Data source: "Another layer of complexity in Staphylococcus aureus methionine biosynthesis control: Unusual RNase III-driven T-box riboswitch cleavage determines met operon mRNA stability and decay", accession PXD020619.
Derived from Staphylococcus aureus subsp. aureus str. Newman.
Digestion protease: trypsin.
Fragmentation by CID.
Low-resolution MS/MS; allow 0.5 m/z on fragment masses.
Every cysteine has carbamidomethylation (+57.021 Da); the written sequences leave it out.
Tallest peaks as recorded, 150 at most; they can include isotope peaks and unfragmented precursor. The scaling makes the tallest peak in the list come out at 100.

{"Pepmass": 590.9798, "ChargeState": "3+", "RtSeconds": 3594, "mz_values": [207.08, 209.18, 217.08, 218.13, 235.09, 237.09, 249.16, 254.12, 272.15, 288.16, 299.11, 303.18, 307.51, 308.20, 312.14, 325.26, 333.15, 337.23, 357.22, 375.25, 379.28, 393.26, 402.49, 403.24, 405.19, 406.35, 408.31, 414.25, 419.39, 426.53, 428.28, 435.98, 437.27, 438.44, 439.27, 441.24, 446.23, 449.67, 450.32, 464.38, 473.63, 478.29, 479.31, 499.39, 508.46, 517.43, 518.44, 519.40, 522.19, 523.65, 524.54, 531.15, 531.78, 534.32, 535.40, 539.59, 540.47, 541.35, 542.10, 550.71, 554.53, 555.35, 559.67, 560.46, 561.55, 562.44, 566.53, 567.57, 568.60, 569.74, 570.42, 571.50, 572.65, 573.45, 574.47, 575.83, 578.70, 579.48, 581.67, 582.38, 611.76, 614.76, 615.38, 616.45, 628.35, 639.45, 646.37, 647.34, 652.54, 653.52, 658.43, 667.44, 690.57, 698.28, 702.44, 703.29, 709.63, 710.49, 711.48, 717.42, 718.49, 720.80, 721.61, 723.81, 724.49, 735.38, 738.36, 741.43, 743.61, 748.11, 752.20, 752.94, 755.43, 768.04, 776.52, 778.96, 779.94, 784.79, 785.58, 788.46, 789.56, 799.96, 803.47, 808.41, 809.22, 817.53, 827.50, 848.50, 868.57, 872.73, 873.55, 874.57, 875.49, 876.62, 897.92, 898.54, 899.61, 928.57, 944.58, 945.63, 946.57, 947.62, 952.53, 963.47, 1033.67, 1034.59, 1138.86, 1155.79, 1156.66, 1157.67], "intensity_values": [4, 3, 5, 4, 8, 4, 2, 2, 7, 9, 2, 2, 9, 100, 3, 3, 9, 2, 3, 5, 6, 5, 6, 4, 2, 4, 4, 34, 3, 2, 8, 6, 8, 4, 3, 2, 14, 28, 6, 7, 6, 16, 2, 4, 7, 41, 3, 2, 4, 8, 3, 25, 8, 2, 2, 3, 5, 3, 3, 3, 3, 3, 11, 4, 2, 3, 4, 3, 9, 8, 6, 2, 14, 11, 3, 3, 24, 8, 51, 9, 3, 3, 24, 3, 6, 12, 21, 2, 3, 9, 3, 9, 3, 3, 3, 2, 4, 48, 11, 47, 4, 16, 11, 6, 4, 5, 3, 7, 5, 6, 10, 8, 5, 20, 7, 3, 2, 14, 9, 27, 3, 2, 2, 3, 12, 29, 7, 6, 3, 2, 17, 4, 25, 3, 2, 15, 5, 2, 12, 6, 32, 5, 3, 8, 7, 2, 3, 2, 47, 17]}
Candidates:
1. HVR(+10)PDPDAYGSQLGLK(+8)	very high
Mods: a heavy SILAC label on R3 and a heavy SILAC label on K16
Error: -0.2 ppm
Explained intensity: 37%
Organism: Staphylococcus aureus
Observed mass: 1769.918 Da
Explained peaks: a2 = 209.18 | b2 = 237.09 | b5^2 = 308.20 | y3 = 325.26 | a3 = 375.25 | b7^2 = 414.25 | y8-18^2 = 428.28 | y8^2 = 437.27 | b8^2 = 449.67 | b10^2 = 559.67 | b5 = 615.38 | b5+i = 616.45 | y6 = 653.52 | b12^2 = 667.44 | y7 = 710.49 | y7+i = 711.48 | y14^2 = 768.04 | b15^2 or y15-17^2 = 809.22 | y15^2 = 817.53 | b7 = 827.50 | y8 = 873.55 | y8+i = 874.57 | b8 = 898.54 | b8+i = 899.61 | y9 = 944.58 | y9+i = 945.63 | y11 = 1156.66 | y11+i = 1157.67